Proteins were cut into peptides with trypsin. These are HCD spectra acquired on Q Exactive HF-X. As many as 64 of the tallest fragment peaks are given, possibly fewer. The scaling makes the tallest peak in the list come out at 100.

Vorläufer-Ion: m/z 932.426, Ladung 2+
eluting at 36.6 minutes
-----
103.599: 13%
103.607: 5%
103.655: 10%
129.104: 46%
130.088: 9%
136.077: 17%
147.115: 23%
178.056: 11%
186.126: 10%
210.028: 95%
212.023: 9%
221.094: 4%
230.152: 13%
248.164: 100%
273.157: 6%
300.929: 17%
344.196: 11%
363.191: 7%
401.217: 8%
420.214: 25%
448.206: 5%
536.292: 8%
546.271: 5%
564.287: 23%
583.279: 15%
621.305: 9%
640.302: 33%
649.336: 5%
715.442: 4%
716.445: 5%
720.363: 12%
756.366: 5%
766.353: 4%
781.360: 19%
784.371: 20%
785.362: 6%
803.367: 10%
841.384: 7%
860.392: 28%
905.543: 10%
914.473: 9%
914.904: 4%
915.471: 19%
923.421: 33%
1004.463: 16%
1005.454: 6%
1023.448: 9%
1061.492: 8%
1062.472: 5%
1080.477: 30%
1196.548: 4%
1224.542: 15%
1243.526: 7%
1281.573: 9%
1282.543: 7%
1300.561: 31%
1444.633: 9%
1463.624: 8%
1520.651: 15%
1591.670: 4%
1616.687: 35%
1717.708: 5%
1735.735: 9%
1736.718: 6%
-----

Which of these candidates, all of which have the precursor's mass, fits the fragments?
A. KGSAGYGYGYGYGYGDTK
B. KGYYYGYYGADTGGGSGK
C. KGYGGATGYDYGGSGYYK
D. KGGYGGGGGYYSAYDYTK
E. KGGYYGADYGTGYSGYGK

Best fit: A

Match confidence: 99%
Identified fragments:
147.115,y1
248.164,y2
363.191,y3
420.214,y4
583.279,y5
640.302,y6
803.367,y7
860.392,y8
1023.448,y9
1080.477,y10
1243.526,y11
1300.561,y12
1463.624,y13
1520.651,y14
1591.670,y15
1735.735,y17
186.126,b2
273.157,b3
344.196,b4
401.217,b5
564.287,b6
621.305,b7
784.371,b8
841.384,b9
1004.463,b10
1061.492,b11
1224.542,b12
1281.573,b13
1444.633,b14
1616.687,b16
1717.708,b17
129.104,y1-H2O
130.088,y1-NH3
230.152,y2-H2O
785.362,y7-H2O
1005.454,y9-H2O
1062.472,y10-H2O
1282.543,y12-H2O
546.271,b6-H2O
766.353,b8-H2O
536.292,a6
1196.548,a12
923.421,precursor-H2O^2
221.094,GY internal
136.077,immonium Y